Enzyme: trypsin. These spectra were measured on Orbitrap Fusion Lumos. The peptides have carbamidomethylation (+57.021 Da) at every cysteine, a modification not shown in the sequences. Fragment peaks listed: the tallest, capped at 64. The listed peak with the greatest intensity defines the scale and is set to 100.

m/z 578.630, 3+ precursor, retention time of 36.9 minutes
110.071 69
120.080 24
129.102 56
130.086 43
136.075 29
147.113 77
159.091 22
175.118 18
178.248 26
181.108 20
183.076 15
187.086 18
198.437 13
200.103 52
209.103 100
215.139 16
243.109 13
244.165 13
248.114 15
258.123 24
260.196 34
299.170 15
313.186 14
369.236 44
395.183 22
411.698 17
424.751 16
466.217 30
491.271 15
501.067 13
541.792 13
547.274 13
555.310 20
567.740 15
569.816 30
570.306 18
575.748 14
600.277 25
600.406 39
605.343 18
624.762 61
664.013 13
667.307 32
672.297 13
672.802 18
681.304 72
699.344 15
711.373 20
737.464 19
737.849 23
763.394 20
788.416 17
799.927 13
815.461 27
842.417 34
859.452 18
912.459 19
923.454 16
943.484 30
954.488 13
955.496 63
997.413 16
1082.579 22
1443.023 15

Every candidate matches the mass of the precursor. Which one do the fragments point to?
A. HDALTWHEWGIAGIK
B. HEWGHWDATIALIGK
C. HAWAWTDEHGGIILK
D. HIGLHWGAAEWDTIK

C: HAWAWTDEHGGIILK.

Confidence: 99%
Ions assigned:
y1 +K 147.11
y2 +L 260.20
y6 600.41
y7 +H 737.46
y7++ 369.24
y9++ +DE 491.27
y10 +T 1082.58
y10++ 541.79
y13++ +WAW 763.39
b2 +HA 209.10
b3 +W 395.18
b4 +A 466.22
b8 997.41
b9++ +H 567.74
b11++ +GG 624.76
b12++ +I 681.30
b13++ +I 737.85
y1-H2O 129.10
y1-NH3 130.09
y8-H2O++ 424.75
b12-H2O++ 672.30
a2 181.11
int. AW 258.12
immonium H 110.07
immonium W 159.09
b12-H2O++ isotope 672.80